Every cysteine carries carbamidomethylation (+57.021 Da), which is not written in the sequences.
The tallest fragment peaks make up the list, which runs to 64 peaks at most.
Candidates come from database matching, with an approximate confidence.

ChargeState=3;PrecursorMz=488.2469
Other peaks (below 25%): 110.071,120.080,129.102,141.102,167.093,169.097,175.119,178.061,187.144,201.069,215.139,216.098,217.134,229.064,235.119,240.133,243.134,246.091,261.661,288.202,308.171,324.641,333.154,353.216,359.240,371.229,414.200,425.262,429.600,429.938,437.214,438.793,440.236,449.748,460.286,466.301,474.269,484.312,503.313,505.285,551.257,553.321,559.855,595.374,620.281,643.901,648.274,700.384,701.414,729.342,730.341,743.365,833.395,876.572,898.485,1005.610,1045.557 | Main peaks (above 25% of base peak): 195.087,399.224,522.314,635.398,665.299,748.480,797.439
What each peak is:
mz,ion
175.119,y1 +R
440.236,y3 +HQ
553.321,y4 +L
700.384,y5 +F
797.439,y6 +P
399.224,y6^2+
898.485,y7 +T
449.748,y7^2+
1045.557,y8 +F
246.091,b2 +MN
229.064,b2-NH3
648.274,b6-H2O
110.071,imm. H
120.080,imm. F
Putative IDs:
#1 MNTAFTPFLHQR (confident, 99%)
Theoretical neutral mass: 1461.7187 Da | Error: +0.1 ppm | Explained intensity: 21% | Bond coverage: 8 of 11 | Source protein: Folliculin (FLCN, Q8NFG4) | Position in protein: 222-233 | Taxon: Homo sapiens
Probably co-isolated: GHLENNPALEKLLPHIR, 4+, precursor 488.53. Ions: b2 195.087, y2 288.202, b3 308.171, y3 425.262, b4 437.214, y4 522.314, b5 551.257, y5 635.398, b6 665.299, y6 748.480, y7 876.572

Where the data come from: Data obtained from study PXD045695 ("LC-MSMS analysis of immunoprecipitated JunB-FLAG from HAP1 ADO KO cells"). Species: Homo sapiens. Digested with trypsin. Setup: Orbitrap Eclipse, HCD.